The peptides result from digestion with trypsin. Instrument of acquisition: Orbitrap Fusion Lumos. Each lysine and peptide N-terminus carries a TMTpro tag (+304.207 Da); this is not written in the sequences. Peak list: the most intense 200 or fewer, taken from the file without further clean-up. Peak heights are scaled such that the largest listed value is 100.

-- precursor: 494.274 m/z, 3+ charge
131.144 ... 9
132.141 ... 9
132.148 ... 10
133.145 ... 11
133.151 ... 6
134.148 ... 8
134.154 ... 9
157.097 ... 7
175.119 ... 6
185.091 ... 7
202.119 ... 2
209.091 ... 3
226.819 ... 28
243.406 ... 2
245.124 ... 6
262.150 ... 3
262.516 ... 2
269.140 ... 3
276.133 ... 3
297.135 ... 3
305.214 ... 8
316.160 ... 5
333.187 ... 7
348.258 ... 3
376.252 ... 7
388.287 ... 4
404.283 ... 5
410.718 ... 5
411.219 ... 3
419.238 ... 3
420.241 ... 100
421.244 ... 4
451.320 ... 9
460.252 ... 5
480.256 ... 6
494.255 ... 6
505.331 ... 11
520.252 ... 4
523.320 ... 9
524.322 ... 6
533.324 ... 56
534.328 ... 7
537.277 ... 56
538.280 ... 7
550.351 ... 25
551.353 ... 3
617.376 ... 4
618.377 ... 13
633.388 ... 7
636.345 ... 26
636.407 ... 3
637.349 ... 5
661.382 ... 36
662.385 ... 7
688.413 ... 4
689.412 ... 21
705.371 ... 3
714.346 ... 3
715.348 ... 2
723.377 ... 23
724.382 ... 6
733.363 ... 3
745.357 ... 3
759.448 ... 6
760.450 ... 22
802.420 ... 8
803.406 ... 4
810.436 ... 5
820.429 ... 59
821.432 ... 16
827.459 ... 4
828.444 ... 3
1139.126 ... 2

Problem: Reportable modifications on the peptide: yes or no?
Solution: No reportable modification.

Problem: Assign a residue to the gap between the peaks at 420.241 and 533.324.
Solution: For a gap of 113.083, the match is leucine or isoleucine (L/I), with residue mass 113.084.

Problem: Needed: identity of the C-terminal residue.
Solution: Arginine, symbol R.

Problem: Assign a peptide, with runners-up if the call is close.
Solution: DIQPSVGFASR [99%]

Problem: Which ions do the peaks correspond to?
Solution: 175.119 [y1], 262.150 [y2], 333.187 [y3], 480.256 [y4], 537.277 [y5], 269.140 [y5²⁺], 636.345 [y6], 723.377 [y7], 820.429 [y8], 410.718 [y8²⁺], 420.241 [b1], 533.324 [b2], 661.382 [b3], 245.124 [y2-NH3], 316.160 [y3-NH3], 520.252 [y5-NH3], 705.371 [y7-H2O], 802.420 [y8-H2O], 803.406 [y8-NH3], 827.459 [b5-H2O], 828.444 [b5-NH3], 505.331 [a2], 633.388 [a3], 157.097 [internal VG], 185.091 [internal PS], 276.133 [internal GFA], 305.214 [intact tag], 131.144 [reporter ion], 132.141 [reporter ion], 132.148 [reporter ion], 133.145 [reporter ion], 133.151 [reporter ion], 134.148 [reporter ion], 134.154 [reporter ion], 411.219 [y8²⁺ 13C], 421.244 [b1 13C], 534.328 [b2 13C], 538.280 [y5 13C], 637.349 [y6 13C], 662.385 [b3 13C], 724.382 [y7 13C], 821.432 [y8 13C]

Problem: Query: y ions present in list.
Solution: y1, y2, y3, y4, y5, y6, y7 and y8.

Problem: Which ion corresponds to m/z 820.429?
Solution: m/z 820.429 is assigned as y8, that is, the last 8 residues (PSVGFASR), charge 1+.

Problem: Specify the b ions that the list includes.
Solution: b1, b2 and b3.